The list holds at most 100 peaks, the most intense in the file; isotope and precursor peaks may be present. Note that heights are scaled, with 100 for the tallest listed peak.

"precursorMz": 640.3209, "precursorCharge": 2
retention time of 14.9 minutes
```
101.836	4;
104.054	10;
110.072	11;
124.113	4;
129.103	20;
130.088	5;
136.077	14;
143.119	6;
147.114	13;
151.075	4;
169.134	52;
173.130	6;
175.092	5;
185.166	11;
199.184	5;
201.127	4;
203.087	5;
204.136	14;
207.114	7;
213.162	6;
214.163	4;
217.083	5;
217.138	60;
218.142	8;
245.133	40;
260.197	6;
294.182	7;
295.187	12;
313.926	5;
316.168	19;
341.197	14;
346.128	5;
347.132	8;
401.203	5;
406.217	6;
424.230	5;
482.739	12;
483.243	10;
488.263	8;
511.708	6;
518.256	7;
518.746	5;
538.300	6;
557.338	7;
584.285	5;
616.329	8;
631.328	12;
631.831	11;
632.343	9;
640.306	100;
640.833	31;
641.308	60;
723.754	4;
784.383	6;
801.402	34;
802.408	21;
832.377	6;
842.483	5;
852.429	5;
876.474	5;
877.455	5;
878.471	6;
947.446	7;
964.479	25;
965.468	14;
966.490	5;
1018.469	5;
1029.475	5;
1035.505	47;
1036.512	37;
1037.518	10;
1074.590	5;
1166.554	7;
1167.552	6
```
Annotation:
  147.114 y1
  204.136 y2
  341.197 y3
  488.263 y4
  616.329 y5
  801.402 y7
  401.203 y7²⁺
  964.479 y8
  482.739 y8²⁺
  1035.505 y9
  518.256 y9²⁺
  1166.554 y10
  245.133 b2
  316.168 b3
  129.103 y1-H2O
  130.088 y1-NH3
  784.383 y7-NH3
  947.446 y8-NH3
  1018.469 y9-NH3
  217.138 a2
  631.328 parent-H2O²⁺
  175.092 int(MA-CO)
  203.087 int(MA)
  104.054 imm M
  110.072 imm H
  136.077 imm Y
  218.142 a2+i
  483.243 y8²⁺+i
  631.831 parent-H2O²⁺+i
  802.408 y7+i
  1036.512 y9+i
  1037.518 y9+2i
  1167.552 y10+i
Top candidate: LMAYGQQFHGK
Assignment confidence: firm, 99%
Modifications: none; Formula: C58H86N16O15S; Share of listed intensity explained: 53%; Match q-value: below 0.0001; Observed mass: 1278.627 Da; Stretches of unproven order: G5-Q6

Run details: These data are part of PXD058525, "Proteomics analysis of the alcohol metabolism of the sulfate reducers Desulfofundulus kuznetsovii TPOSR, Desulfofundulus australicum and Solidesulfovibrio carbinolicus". Proteolysis: trypsin. Spectra from Orbitrap Exploris 480, fragmentation method HCD.